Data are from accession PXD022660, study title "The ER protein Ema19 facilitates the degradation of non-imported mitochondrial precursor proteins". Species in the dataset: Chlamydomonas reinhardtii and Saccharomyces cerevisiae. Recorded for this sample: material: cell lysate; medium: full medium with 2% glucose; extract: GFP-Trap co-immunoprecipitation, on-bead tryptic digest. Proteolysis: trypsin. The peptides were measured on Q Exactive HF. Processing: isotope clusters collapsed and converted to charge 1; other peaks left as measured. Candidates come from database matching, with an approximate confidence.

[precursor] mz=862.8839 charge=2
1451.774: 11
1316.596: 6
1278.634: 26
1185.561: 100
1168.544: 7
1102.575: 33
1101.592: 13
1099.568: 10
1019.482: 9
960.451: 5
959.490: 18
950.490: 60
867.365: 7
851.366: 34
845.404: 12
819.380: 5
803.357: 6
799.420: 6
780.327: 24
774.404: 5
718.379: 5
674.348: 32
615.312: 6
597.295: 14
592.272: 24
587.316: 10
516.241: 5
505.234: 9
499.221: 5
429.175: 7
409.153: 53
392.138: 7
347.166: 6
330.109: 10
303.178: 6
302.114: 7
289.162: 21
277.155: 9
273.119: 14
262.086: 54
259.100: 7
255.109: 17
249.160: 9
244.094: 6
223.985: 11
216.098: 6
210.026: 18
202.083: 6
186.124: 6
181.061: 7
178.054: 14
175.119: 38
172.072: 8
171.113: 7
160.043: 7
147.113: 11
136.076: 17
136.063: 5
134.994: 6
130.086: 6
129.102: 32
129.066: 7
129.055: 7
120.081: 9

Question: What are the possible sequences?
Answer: NM(ox)FMPGAQQTQADNR (0.90)

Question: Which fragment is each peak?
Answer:
- y1, 175.119
- y2, 289.162
- y8, 960.451
- y9 2+, 516.241
- y11, 1185.561
- y12, 1316.596
- b2, 262.086
- b3, 409.153
- y11-NH3, 1168.544
- QADN internal, 429.175
- imm. F, 120.081

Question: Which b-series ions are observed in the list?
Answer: b2 and b3.